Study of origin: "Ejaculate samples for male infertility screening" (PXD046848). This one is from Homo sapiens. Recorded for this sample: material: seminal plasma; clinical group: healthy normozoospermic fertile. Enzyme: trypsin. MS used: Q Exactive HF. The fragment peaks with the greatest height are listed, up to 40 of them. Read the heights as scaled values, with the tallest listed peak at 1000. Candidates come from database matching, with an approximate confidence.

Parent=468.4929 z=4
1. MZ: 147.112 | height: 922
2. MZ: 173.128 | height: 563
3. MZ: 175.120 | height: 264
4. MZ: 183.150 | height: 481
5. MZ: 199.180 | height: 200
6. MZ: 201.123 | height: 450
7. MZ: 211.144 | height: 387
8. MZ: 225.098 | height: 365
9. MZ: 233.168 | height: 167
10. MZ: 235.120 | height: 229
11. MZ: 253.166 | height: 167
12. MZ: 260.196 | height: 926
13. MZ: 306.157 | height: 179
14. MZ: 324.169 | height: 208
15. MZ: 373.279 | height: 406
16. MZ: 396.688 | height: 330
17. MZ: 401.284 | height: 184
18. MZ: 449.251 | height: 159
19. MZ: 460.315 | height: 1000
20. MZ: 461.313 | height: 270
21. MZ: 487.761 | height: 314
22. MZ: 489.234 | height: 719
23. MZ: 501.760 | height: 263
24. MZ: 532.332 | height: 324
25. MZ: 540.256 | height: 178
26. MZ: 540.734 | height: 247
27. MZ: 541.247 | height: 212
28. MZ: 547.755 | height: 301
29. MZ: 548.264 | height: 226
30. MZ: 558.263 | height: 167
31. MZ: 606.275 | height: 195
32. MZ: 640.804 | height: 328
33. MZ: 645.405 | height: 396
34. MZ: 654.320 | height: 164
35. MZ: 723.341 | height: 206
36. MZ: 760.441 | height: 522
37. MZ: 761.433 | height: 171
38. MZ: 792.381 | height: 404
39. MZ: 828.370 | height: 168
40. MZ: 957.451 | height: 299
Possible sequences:
1. VSHSFPHPLYDMSLLK - 99%
Modified residues: none
Monoisotopic mass: 1869.9447 Da
Error: -1.2 ppm
Matched intensity: 46%
Bonds covered: 9 of 15
Order not fixed by the main ion series: V1-H3, S4-F5, P6-H7, P8-L9, Y10-D11
Fragment annotation:
- y1, 147.11
- y2, 260.20
- b3-H2O, 306.16
- b3, 324.17
- y3, 373.28
- b7²⁺, 396.69
- y4, 460.32
- int PLYD, 489.23
- b9²⁺, 501.76
- b5-H2O, 540.26
- b5, 558.26
- b11²⁺, 640.80
- int PHPLYD, 723.34
- b7, 792.38